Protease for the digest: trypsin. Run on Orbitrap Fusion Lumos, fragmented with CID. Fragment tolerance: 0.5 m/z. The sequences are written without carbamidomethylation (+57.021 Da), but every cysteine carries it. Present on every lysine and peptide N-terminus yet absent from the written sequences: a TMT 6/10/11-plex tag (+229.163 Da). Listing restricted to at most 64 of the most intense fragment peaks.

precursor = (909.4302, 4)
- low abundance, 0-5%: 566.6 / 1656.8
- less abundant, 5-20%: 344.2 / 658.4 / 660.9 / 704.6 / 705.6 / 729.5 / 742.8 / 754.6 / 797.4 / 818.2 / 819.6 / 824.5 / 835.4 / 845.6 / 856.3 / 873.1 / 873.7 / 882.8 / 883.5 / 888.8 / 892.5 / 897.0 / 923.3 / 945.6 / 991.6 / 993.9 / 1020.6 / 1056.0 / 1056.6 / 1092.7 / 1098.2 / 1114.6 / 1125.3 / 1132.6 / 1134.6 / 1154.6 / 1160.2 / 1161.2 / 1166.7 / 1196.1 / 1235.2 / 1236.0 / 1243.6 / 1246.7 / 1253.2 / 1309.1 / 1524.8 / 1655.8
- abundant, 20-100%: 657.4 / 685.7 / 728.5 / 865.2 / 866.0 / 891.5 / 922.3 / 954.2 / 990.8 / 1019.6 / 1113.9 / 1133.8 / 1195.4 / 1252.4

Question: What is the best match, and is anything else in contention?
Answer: NPTDAYQLNYDMHNPFDICAASYRPIYR
Match probability: 99%

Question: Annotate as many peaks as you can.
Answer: 344.2 [b1]; 657.4 [b4]; 658.4 [b4 M+1]; 660.9 [y16 3+]; 685.7 [y11 2+]; 704.6 [y5 or y17 3+]; 728.5 [b5]; 729.5 [b5 M+1]; 797.4 [y19 3+]; 835.4 [y20 3+]; 865.2 [y14 2+]; 873.1 [y21 3+]; 891.5 [b6]; 892.5 [b6 M+1]; 897.0 [b13 2+]; 922.3 [y15 2+]; 954.2 [b14 2+]; 990.8 [y16 2+]; 1019.6 [b7]; 1020.6 [b7 M+1]; 1056.0 [y17 2+]; 1098.2 [y27 3+]; 1113.9 [y18 2+]; 1114.6 [b8-H2O]; 1132.6 [b8]; 1133.8 [b17 2+]; 1154.6 [b27 3+]; 1195.4 [y19 2+]; 1246.7 [b9]; 1252.4 [y20 2+]; 1524.8 [b11]; 1655.8 [b12]; 1656.8 [b12 M+1]